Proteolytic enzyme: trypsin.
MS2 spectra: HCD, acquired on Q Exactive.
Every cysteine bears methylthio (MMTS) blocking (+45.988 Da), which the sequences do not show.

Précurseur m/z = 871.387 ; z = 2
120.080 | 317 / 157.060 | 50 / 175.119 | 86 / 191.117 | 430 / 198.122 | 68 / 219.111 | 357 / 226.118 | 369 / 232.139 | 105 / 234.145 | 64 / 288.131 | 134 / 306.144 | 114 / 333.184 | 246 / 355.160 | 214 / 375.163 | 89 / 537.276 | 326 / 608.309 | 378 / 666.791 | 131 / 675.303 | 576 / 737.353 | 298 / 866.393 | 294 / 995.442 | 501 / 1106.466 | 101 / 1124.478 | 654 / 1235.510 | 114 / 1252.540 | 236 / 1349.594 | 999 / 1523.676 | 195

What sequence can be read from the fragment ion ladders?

Given a precursor m/z of 871.387 and a charge of 2+, the neutral mass equals 1740.759 Da.

The y ladder begins at 19.018 (water plus a proton) and is read from the C-terminus:
y1 175.119: +156.101 = R
y2 232.139: +57.020 = G
y3 333.184: +101.045 = T
y5 537.276: +204.092 = a gap consistent with F + G
y6 608.309: +71.033 = A
y7 737.353: +129.044 = E
y8 866.393: +129.040 = E
y9 995.442: +129.049 = E
y10 1124.478: +129.036 = E
y11 1252.540: +128.062 = Q
y12 1349.594: +97.054 = P
y14 1523.676: +174.082 = possibly S + S
Step from the final y ion to the whole peptide (MH+): 218.09 = a gap consistent with A + F, or A + M(+15.99), or M + S

b ions: N-terminus first, starting mass one proton (1.007):
b2 219.111: +218.104 = a gap consistent with A + F
b3 306.144: +87.033 = S

The complement of y 1349.594 lies 87.04 from b 306.144: S

Result: [gap 218.104]SSPQEEEEA[gap 204.092]TGR, incomplete where a mass is shown.

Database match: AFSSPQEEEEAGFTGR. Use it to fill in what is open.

218.104: AF, 218.106 by calculation
204.092: GF, 204.090 by calculation
Peptide mass: 1740.759 Da (calculated).

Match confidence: confident
Interpreted peaks: 1349.59 = y12 | 1124.48 = y10 | 675.30 = y12++ | 995.44 = y9 | 191.12 = a2 | 608.31 = y6 | 226.12 = internal-PQ | 219.11 = b2 | 537.28 = y5 | 120.08 = Imm-F | 737.35 = y7 | 866.39 = y8 | 333.18 = y3 | 1252.54 = y11 | 355.16 = internal-PQE | 1523.68 = y14 | 288.13 = b3-H2O | 666.79 = y12-NH3++ | 306.14 = b3 | 1235.51 = y11-NH3 | 232.14 = y2 | 1106.47 = y10-H2O | 375.16 = b4-H2O | 175.12 = y1 | 198.12 = internal-PQ-CO